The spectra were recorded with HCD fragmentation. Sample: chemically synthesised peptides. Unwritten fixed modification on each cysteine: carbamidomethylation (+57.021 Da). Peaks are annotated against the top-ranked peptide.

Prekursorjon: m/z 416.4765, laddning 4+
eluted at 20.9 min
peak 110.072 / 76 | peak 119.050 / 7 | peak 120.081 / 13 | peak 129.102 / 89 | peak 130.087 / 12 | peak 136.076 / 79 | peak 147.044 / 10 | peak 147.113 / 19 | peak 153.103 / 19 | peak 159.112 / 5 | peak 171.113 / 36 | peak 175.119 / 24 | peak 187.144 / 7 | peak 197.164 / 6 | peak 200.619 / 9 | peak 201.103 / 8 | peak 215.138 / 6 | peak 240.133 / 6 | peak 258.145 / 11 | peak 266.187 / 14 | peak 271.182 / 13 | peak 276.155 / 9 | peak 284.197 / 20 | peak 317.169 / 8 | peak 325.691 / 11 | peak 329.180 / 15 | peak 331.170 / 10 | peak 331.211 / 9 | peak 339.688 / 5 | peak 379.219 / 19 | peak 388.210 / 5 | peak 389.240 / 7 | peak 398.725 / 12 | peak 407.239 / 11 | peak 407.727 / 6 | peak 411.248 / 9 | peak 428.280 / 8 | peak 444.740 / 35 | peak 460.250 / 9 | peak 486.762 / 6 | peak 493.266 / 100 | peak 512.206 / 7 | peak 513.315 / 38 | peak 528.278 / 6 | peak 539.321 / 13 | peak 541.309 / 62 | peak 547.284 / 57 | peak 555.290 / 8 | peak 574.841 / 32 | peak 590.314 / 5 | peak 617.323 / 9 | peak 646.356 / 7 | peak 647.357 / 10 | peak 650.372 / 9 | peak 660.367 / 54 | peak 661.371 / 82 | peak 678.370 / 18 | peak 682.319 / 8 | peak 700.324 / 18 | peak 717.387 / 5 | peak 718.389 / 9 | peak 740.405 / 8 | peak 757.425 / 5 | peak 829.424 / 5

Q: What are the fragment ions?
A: 175.119 (y1 +R) | 271.182 (y4++ +IPR) | 757.425 (y6 +SE) | 379.219 (y6++) | 444.740 (y7++ +M) | 493.266 (y8++ +P) | 329.180 (y8+++) | 331.170 (b3 +SRS) | 541.309 (b5 +PL) | 678.370 (b6 +H) | 339.688 (b6++) | 388.210 (b7++ +P) | 411.248 (y3-NH3) | 740.405 (y6-NH3) | 513.315 (a5) | 650.372 (a6) | 110.072 (imm. H)

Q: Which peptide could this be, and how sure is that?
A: SRSPLHPMSEIPRR, probability 0.99

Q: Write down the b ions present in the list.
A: b3, b5, b6 and b7.

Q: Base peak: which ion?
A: m/z 493.266, ion y8++, the last 8 residues (PMSEIPRR), charge 2+.